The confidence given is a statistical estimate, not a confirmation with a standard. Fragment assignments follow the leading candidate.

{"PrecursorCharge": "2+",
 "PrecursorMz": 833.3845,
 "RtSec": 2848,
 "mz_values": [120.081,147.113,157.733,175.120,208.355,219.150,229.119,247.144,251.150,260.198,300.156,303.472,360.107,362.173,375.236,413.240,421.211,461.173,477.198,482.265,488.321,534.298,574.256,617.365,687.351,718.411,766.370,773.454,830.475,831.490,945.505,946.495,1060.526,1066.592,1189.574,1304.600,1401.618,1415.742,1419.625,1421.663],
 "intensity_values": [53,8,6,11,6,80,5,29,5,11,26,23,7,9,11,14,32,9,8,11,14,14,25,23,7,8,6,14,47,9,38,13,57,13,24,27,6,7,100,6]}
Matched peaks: y1 +R (175.120); y3 +TV (375.236); y4 +L (488.321); y5 +E (617.365); y7 +GV (773.454); y8 +G (830.475); y9 +D (945.505); y10 +D (1060.526); y11 +E (1189.574); y12 +D (1304.600); y13 +D (1419.625); b2 +FV (247.144); b3 +D (362.173); b4 +D (477.198); y13-H2O (1401.618); a2 (219.150); internal VE (229.119); internal DDE (360.107); F immonium (120.081)
Leading candidate: FVDDEDDGGVELTVR
Chance of being right: 0.99
Molecular formula: C70H108N18O29
Calculated mass: 1664.7530 Da
Error: +0.9 ppm
Matched intensity: 69%
Backbone bonds with an ion: 11 of 14
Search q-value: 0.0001
Organism: Drosophila melanogaster
Order not fixed by the main ion series: F1-V2, G9-V10, T13-V14

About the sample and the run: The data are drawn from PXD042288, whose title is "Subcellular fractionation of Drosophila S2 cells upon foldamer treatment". Sampled organism(s): Drosophila melanogaster. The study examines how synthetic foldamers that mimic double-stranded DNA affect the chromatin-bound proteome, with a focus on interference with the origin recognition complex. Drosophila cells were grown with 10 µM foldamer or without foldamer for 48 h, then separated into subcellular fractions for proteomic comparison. Recorded for this sample: material: cultured cells; medium: Schneider's Drosophila medium; time: 48 h. Protein digestion was performed with trypsin. Instrument and fragmentation method: Q Exactive HF, HCD.